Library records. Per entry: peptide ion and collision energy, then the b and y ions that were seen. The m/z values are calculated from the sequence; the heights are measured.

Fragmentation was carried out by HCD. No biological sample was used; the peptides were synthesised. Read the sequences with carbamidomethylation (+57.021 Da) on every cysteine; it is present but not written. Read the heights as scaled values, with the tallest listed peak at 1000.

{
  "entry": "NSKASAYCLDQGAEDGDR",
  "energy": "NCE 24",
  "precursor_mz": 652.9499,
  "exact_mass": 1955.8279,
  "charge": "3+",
  "masses": [175.12, 202.08, 330.18, 347.17, 401.21, 424.18, 441.69, 462.19, 481.69, 488.25, 498.23, 538.24, 555.75, 559.28, 591.24, 618.25, 619.78, 648.29, 662.27, 719.30, 722.35, 847.35, 882.38, 962.38, 995.46, 1075.47, 1110.49],
  "heights": [73, 45, 48, 183, 66, 187, 214, 146, 92, 67, 69, 90, 111, 136, 343, 86, 92, 215, 244, 1000, 325, 297, 312, 462, 112, 176, 110],
  "ion": ["y1", "b2", "b3", "y3", "b4", "y8^2", "b8^2", "y4", "y9^2", "b5", "b9^2", "y10^2", "b10^2", "b6", "y5", "y11^2", "b11^2", "b12^2", "y6", "y7", "b7", "y8", "b8", "y9", "b9", "y10", "b10"]
}

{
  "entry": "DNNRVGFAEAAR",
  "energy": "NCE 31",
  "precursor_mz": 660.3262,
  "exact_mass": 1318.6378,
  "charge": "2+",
  "masses": [175.12, 230.08, 246.16, 317.19, 344.12, 437.71, 446.24, 488.77, 500.22, 502.23, 517.27, 537.75, 545.79, 573.27, 599.29, 602.81, 656.31, 664.34, 721.36, 803.38, 820.43, 874.42, 1003.46, 1074.50, 1145.53],
  "heights": [155, 26, 12, 135, 5, 10, 16, 13, 46, 24, 33, 19, 30, 6, 18, 1000, 8, 24, 149, 19, 93, 21, 83, 24, 52],
  "ion": ["y1", "b2", "y2", "y3", "b3", "b8^2", "y4", "y9^2", "b4", "b9^2", "y5", "b10^2", "y10^2", "b11^2", "b5", "y11^2", "b6", "y6", "y7", "b7", "y8", "b8", "b9", "b10", "b11"]
}

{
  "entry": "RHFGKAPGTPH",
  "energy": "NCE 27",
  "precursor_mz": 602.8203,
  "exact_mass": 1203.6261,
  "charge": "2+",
  "masses": [156.08, 253.13, 294.17, 354.18, 441.24, 476.76, 508.25, 524.77, 525.29, 579.29, 626.35, 697.39, 851.46, 911.47, 952.51, 1048.53],
  "heights": [127, 1000, 47, 26, 35, 75, 307, 29, 165, 72, 131, 274, 85, 36, 497, 52],
  "ion": ["y1", "y2", "b2", "y3", "b3", "b9^2", "y5", "y10^2", "b10^2", "y6", "b5", "b6", "b8", "y9", "b9", "y10"]
}

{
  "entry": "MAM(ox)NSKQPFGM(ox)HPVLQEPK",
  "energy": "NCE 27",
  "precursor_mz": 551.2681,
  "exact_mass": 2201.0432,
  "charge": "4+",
  "masses": [147.11, 203.08, 244.17, 340.15, 350.12, 404.18, 405.74, 452.70, 464.16, 465.91, 508.59, 530.24, 551.29, 576.30, 580.30, 614.35, 618.32, 649.83, 667.33, 679.29, 691.01, 696.80, 698.36, 807.35, 810.47, 851.40, 915.43, 926.97],
  "heights": [19, 48, 106, 13, 11, 42, 90, 10, 9, 109, 8, 8, 1000, 65, 10, 30, 49, 44, 160, 54, 274, 18, 324, 34, 33, 13, 20, 9],
  "ion": ["y1", "b2", "y2", "b6^2", "b3", "b7^2", "y7^2", "b8^2", "b4", "y12^3", "y13^3", "b14^3", "y14^3", "y10^2", "y15^3", "y5", "y16^3", "y11^2", "y17^3", "b6", "y18^3", "b12^2", "y12^2", "b7", "y7", "b15^2", "b16^2", "y16^2"]
}

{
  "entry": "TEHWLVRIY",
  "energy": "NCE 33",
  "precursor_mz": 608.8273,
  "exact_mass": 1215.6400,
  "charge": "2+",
  "masses": [182.08, 231.10, 295.17, 368.16, 425.25, 451.27, 461.75, 493.78, 518.29, 550.33, 554.24, 558.30, 663.42, 667.32, 766.39, 849.50, 986.56],
  "heights": [119, 35, 77, 429, 12, 121, 124, 765, 37, 231, 89, 32, 617, 46, 28, 1000, 187],
  "ion": ["y1", "b2", "y2", "b3", "y6^2", "y3", "b7^2", "y7^2", "b8^2", "y4", "b4", "y8^2", "y5", "b5", "b6", "y6", "y7"]
}

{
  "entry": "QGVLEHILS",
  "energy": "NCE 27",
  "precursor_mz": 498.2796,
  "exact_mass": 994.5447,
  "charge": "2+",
  "masses": [106.05, 110.07, 186.09, 219.13, 285.16, 332.22, 332.67, 356.21, 389.22, 398.24, 405.74, 445.76, 469.28, 527.28, 598.32, 664.34, 711.40, 777.43, 810.47, 867.49, 890.51],
  "heights": [359, 383, 370, 1000, 603, 77, 499, 293, 983, 34, 56, 412, 456, 47, 615, 626, 784, 488, 217, 256, 70],
  "ion": ["y1", "Imm-H", "b2", "y2", "b3", "y3", "b6^2", "y6^2", "b7^2", "b4", "y7^2", "b8^2", "y4", "b5", "y5", "b6", "y6", "b7", "y7", "y8", "b8"]
}

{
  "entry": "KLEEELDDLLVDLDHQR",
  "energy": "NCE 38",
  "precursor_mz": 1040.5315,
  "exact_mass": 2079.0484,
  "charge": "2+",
  "masses": [175.12, 242.19, 303.18, 371.23, 440.24, 500.27, 555.26, 629.31, 668.35, 742.40, 783.37, 857.43, 882.44, 972.45, 995.53, 1085.54, 1108.61, 1198.62, 1223.64, 1338.66, 1451.75, 1580.79, 1709.83],
  "heights": [167, 63, 101, 108, 1000, 47, 95, 79, 558, 59, 314, 82, 269, 86, 249, 70, 292, 34, 240, 237, 130, 37, 16],
  "ion": ["y1", "b2", "y2", "b3", "y3", "b4", "y4", "b5", "y5", "b6", "y6", "b7", "y7", "b8", "y8", "b9", "y9", "b10", "y10", "y11", "y12", "y13", "y14"]
}

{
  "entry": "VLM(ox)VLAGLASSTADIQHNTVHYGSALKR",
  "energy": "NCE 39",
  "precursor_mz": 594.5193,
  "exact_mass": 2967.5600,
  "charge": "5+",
  "masses": [175.12, 213.16, 303.21, 311.18, 360.20, 397.73, 416.30, 459.26, 461.58, 466.26, 487.34, 541.96, 566.32, 572.35, 574.37, 580.30, 603.98, 623.34, 631.39, 637.67, 643.38, 666.68, 691.87, 700.41, 755.90, 794.45, 812.44, 869.95, 870.46, 905.47, 931.51, 956.00, 999.51, 1030.58, 1131.63, 1245.67, 1382.73],
  "heights": [934, 258, 100, 65, 959, 69, 66, 309, 59, 489, 78, 68, 94, 192, 166, 149, 83, 183, 1000, 94, 112, 85, 589, 524, 151, 846, 163, 253, 207, 193, 631, 84, 71, 156, 175, 219, 78],
  "ion": ["y1", "b2", "y2", "y8^3", "b3", "y7^2", "y3", "b4", "y12^3", "y8^2", "y4", "y14^3", "y10^2", "b5", "y5", "y15^3", "y16^3", "y11^2", "y6", "y17^3", "b6", "y18^3", "y12^2", "b7", "y13^2", "y7", "y14^2", "y15^2", "y25^3", "y16^2", "y8", "y17^2", "y18^2", "y9", "y10", "y11", "y12"]
}

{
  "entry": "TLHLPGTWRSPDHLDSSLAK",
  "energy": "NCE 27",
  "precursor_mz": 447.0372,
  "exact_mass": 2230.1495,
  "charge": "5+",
  "masses": [147.11, 215.14, 218.15, 352.20, 367.21, 435.74, 465.28, 500.26, 504.59, 538.27, 557.28, 576.29, 589.63, 605.30, 620.33, 627.33, 681.35, 733.41, 835.42, 883.94],
  "heights": [318, 61, 126, 668, 46, 85, 119, 54, 88, 186, 537, 75, 1000, 67, 331, 176, 88, 103, 139, 65],
  "ion": ["y1", "b2", "y2", "b3", "y7^2", "y8^2", "b4", "b13^3", "y13^3", "y14^3", "y15^3", "b15^3", "y16^3", "b16^3", "y6", "y17^3", "b12^2", "y7", "y15^2", "y16^2"]
}

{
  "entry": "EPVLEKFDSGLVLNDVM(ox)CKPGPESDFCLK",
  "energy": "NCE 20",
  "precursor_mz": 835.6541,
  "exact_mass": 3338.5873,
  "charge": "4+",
  "masses": [147.11, 260.20, 567.30, 568.30, 575.27, 608.32, 638.28, 657.85, 675.97, 709.00, 714.39, 719.33, 763.38, 765.70, 769.35, 782.39, 792.85, 828.93, 842.38, 899.89, 956.92, 1013.46, 1045.52, 1052.47, 1062.99, 1102.54, 1148.04, 1149.52, 1191.56, 1215.63, 1460.69],
  "heights": [49, 36, 84, 45, 44, 94, 126, 155, 296, 78, 81, 138, 73, 46, 75, 43, 328, 45, 261, 385, 1000, 696, 42, 74, 171, 35, 54, 112, 73, 51, 33],
  "ion": ["y1", "y2", "y4", "b5", "y10^2", "b11^2", "y16^3", "b12^2", "y17^3", "y18^3", "b13^2", "y12^2", "b20^3", "y20^3", "y6", "b21^3", "y13^2", "b15^2", "y14^2", "y15^2", "y16^2", "y17^2", "b9", "y9", "y18^2", "b10", "y20^2", "y10", "y21^2", "b11", "b26^2"]
}

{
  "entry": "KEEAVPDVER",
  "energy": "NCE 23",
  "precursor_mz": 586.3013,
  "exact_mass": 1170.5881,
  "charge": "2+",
  "masses": [175.12, 258.14, 304.16, 308.16, 387.19, 403.23, 458.22, 518.26, 522.25, 557.29, 615.31, 654.35, 714.38, 769.37, 785.42, 868.44, 914.46, 997.48, 1043.50],
  "heights": [81, 106, 10, 12, 110, 261, 76, 18, 23, 534, 1000, 10, 147, 135, 163, 11, 345, 37, 446],
  "ion": ["y1", "b2", "y2", "y5^2", "b3", "y3", "b4", "y4", "y9^2", "b5", "y5", "b6", "y6", "b7", "y7", "b8", "y8", "b9", "y9"]
}

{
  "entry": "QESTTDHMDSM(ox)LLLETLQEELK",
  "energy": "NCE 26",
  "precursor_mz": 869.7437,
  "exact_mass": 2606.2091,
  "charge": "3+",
  "masses": [147.11, 258.11, 260.20, 389.24, 495.26, 523.20, 640.23, 646.34, 696.77, 753.32, 759.42, 860.47, 989.51, 1102.60, 1215.68, 1328.77],
  "heights": [126, 133, 173, 93, 189, 152, 223, 318, 348, 218, 218, 815, 932, 1000, 407, 124],
  "ion": ["y1", "b2", "y2", "y3", "y8^2", "b9^2", "b11^2", "y5", "b12^2", "b13^2", "y6", "y7", "y8", "y9", "y10", "y11"]
}

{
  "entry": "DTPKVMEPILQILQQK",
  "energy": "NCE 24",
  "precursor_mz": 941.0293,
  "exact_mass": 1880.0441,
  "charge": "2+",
  "masses": [275.17, 403.23, 442.23, 516.31, 541.30, 629.40, 672.34, 757.46, 801.38, 832.99, 870.54, 883.52, 1080.68, 1124.60, 1209.72, 1252.66, 1340.76, 1365.74, 1439.83, 1478.83],
  "heights": [71, 94, 61, 92, 335, 57, 105, 35, 286, 1000, 67, 357, 570, 32, 154, 22, 335, 74, 107, 26],
  "ion": ["y2", "y3", "b4", "y4", "b5", "y5", "b6", "y6", "b7", "y14^2", "y7", "y15^2", "y9", "b10", "y10", "b11", "y11", "b12", "y12", "b13"]
}

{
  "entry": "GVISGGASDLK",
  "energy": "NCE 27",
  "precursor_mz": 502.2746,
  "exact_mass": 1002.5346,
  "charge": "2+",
  "masses": [147.11, 157.10, 260.20, 270.18, 324.17, 357.21, 367.69, 375.22, 414.23, 424.23, 462.26, 473.76, 533.29, 542.29, 590.31, 629.33, 647.34, 734.37, 744.35, 847.45, 857.44],
  "heights": [15, 116, 56, 115, 2, 60, 10, 11, 5, 154, 25, 4, 19, 2, 92, 7, 444, 1000, 15, 308, 4],
  "ion": ["y1", "b2", "y2", "b3", "y7^2", "b4", "y8^2", "y3", "b5", "y9^2", "y4", "y10^2", "y5", "b7", "y6", "b8", "y7", "y8", "b9", "y9", "b10"]
}